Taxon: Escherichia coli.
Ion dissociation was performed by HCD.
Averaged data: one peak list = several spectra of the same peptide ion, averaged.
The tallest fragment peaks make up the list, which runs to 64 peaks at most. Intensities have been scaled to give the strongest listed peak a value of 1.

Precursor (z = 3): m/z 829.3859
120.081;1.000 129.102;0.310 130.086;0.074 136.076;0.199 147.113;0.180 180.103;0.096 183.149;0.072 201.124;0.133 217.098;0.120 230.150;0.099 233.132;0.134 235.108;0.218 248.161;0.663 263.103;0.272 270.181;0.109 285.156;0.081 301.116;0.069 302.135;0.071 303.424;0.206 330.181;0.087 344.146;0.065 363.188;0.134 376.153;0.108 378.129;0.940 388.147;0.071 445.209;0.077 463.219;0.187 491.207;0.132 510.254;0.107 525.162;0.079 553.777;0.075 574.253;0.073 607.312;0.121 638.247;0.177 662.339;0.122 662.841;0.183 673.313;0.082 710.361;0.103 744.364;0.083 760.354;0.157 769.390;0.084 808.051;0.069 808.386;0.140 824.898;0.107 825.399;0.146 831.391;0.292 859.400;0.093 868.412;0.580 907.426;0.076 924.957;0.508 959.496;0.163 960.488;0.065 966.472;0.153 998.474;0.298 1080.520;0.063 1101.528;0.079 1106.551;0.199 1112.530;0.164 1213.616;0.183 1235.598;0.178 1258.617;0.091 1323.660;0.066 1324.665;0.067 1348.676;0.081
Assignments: 147.11 [y1+ +K]; 248.16 [y2+ +T]; 363.19 [y3+ +D]; 510.25 [y4+ +F]; 673.31 [y5+ +Y]; 760.35 [y6+ +S]; 831.39 [y7+ +A]; 959.50 [y8+ +K]; 1106.55 [y9+ +F]; 553.78 [y9++]; 1235.60 [y10+ +E]; 1348.68 [y11+ +L]; 710.36 [y12++ +A]; 824.90 [y14++ +ND]; 868.41 [y15++ +S]; 924.96 [y16++ +L]; 998.47 [y17++ +M[Oxidation]]; 1112.53 [y19++ +DL]; 263.10 [b2+ +FD]; 378.13 [b3+ +D]; 491.21 [b4+ +L]; 638.25 [b5+ +M[Oxidation]]; 907.43 [b16++]; 129.10 [y1-H2O+]; 130.09 [y1-NH3+]; 230.15 [y2-H2O+]; 859.40 [y15-H2O++]; 966.47 [y17-CH4SO++]; 1080.52 [y19-CH4SO++]; 574.25 [b5-CH4SO+]; 235.11 [a2+]; 463.22 [a4+]; 808.05 [precursor-CH4SO+++]; 201.12 [internal LS]; 301.12 [internal NDA]; 344.15 [internal DDL]; 376.15 [internal DLM[Oxidation]]; 388.15 [internal SNDA]; 120.08 [immonium F]; 136.08 [immonium Y]; 808.39 [precursor-CH4SO+++ 13C]; 825.40 [y14++ 13C]; 960.49 [y8+ 13C]
Best hit: FDDLM[Oxidation]LSNDALEFKASYFDTK, 99%
Mods: oxidation on M5 | Monoisotopic mass: 2485.1359 Da | Explained intensity: 80% | Stretches of unproven order: F1-D2, N8-D9